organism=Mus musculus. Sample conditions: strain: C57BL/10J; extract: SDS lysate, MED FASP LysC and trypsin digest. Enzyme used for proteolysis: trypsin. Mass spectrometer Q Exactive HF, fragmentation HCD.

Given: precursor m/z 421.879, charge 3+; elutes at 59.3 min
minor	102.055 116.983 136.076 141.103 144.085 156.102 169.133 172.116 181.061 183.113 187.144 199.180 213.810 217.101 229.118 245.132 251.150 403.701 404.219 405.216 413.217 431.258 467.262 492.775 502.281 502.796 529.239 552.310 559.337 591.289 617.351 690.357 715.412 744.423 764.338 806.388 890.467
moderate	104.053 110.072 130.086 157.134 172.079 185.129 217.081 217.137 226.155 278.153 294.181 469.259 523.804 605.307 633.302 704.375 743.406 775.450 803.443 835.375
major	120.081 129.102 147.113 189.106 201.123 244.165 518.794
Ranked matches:
1. ALMLAMGYHEK (99%)
Formula: C56H90N14O15S2
Calculated mass: 1262.6152 Da
Bonds covered: 6 of 10
Species: Mus musculus
Measured neutral mass: 1262.615 Da
Order taken from the database: A1-L2, M3-L4, G7-Y8, H9-E10
Peak identities: imm(E) = 102.055 | imm(M) = 104.053 | imm(H) = 110.072 | y1-H2O = 129.102 | y1-NH3 = 130.086 | imm(Y) = 136.076 | y1 = 147.113 | a2 = 157.134 | b2 = 185.129 | y3 = 413.217 | y5 = 633.302 | y6 = 764.338 | y7 = 835.375